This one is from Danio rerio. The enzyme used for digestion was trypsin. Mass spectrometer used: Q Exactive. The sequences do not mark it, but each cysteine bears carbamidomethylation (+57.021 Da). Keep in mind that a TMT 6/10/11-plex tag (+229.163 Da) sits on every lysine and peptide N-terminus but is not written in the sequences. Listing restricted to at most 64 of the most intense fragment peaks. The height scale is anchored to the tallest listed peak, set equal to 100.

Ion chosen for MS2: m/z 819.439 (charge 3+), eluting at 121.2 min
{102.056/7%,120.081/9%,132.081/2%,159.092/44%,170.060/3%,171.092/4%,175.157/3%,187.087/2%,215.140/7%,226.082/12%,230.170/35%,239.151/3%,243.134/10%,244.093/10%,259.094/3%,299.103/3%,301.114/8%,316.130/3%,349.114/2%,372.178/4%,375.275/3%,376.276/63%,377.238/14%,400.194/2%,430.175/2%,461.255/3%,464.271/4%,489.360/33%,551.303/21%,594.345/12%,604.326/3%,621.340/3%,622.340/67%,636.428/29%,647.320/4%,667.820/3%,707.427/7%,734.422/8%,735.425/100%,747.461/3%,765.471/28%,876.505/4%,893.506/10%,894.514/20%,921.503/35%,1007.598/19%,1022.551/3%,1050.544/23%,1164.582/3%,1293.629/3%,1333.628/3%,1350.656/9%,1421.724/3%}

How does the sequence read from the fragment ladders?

The uncharged mass of the precursor at m/z 819.439 (3+) is 2455.295 Da.

Here is the y series, read from the C-terminus and starting from water plus a proton (19.018):
y1 376.276: +357.258 = K(+229.16)
y2 489.360: +113.084 = L/I
y3 636.428: +147.068 = F
y4 765.471: +129.043 = E
y5 894.514: +129.043 = E
y6 1007.598: +113.084 = L/I
Step from the final y ion to the whole peptide (MH+): 1448.70 = a gap that this step does not resolve

b-ion series, N-terminus onward, starting at 1.007 (a proton):
b1 377.238: +376.231 = F with the terminal +229.16
b2 464.271: +87.033 = S
b3 551.303: +87.032 = S
b4 622.340: +71.037 = A
b5 735.425: +113.085 = L/I
b6 921.503: +186.078 = W
b7 1050.544: +129.041 = E
b8 1164.582: +114.038 = N
b9 1293.629: +129.047 = E
b10 1350.656: +57.027 = G

b 1350.656 plus y 1007.598 differs from the neutral mass plus two protons by 99.06 = V

Result: FSSALWENEGVLEEFLK, 2455.304 Da (calculated). The mass differences alone cannot distinguish L from I.

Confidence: very strong
Annotated peaks:
ion	m/z
E immonium	102.06
F immonium	120.08
W immonium	159.09
int(LE-28)	215.14
int(EN-18)	226.08
tag ion	230.17
int(LE)	243.13
int(EN)	244.09
int(EE)	259.09
int(NEG)	301.11
int(WE)	316.13
int(LEE)	372.18
y(1)	376.28
b(1)	377.24
int(WEN)	430.18
b(2)	464.27
y(2)	489.36
b(3)	551.30
a(4)	594.35
b(4)-18	604.33
b(4)	622.34
y(3)	636.43
a(5)	707.43
b(5)	735.43
y(4)-18	747.46
y(4)	765.47
y(5)-18	876.51
a(6)	893.51
y(5)	894.51
b(6)	921.50
y(6)	1007.60
a(7)	1022.55
b(7)	1050.54
b(8)	1164.58
b(9)	1293.63
b(10)-17	1333.63
b(10)	1350.66